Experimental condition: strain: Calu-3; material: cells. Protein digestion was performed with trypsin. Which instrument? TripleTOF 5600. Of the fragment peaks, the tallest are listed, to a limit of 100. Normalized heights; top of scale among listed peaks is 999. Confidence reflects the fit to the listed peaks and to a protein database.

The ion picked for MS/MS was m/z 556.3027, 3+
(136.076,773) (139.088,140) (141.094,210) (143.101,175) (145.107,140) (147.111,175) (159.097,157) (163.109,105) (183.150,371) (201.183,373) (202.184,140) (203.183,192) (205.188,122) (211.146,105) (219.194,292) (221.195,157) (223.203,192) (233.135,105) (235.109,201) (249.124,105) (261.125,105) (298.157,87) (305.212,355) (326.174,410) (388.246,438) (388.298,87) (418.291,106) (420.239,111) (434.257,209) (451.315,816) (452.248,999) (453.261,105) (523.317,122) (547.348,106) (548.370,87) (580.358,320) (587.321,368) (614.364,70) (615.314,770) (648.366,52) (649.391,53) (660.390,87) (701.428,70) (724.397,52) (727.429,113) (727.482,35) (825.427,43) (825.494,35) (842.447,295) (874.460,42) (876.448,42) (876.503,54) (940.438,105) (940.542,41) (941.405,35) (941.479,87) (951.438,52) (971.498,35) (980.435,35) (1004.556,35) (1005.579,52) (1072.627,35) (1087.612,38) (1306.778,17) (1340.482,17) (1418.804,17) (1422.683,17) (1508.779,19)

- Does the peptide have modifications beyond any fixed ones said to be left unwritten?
  Yes, modified as follows: an iTRAQ 8-plex tag on the N-terminus, oxidation on M1 and an iTRAQ 8-plex tag on K8.

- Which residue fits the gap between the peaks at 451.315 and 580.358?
  The gap equals 129.043 and corresponds to glutamate (E), which has a residue mass of 129.043.

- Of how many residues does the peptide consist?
  Peptide length = 8 residues.

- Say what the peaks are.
  136.076 = immonium Y | 305.212 = cleaved tag | 451.315 = y1 | 452.248 = b1 | 580.358 = y2 | 587.321 = a2 | 615.314 = b2 | 648.366 = b3-CH4SO | 727.429 = y3 | 825.427 = y4-NH3 | 842.447 = y4

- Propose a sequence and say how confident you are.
  [iTRAQ8plex]-M[Oxidation]YPIDFEK[iTRAQ8plex] (almost certain, 99%)